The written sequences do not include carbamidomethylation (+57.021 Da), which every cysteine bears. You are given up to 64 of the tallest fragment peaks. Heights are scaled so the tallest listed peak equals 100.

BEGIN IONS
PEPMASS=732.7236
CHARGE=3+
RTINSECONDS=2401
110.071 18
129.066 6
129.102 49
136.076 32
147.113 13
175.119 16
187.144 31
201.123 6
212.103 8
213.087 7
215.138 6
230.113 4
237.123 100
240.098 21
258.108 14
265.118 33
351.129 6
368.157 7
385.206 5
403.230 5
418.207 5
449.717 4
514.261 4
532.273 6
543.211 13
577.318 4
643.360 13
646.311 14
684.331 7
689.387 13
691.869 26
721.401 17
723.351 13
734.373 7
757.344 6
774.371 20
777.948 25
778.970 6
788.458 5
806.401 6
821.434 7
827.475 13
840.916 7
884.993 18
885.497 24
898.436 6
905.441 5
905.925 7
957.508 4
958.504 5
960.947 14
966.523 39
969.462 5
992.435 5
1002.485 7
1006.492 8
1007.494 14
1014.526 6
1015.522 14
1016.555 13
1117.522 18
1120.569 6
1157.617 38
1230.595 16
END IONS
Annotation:
147.113 y1 +K
1157.617 y10
643.360 y11^2 +K
721.401 y13^2 +GV
777.948 y14^2 +L
827.475 y15^2 +V
884.993 y16^2 +D
966.523 y17^2 +Y
265.118 b2 +TY
543.211 b4 +YD
129.102 y1-18
237.123 a2
385.206 internal DVLG
136.076 imm Y
885.497 y16^2+i
Sequence: TYYDVLGVKPNATQEELKK
Confidence: 90%
Competing matches: none in contention
Precursor error: +0.7 ppm
Explained intensity: 48%
Protein match: DnaJ homolog subfamily A member 1 (DNAJA1, P31689)
Location: 6-24
Order taken from the database: T1-Y2, G7-V8, P10-K18

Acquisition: Organism of origin: Homo sapiens. Acquired with HCD fragmentation.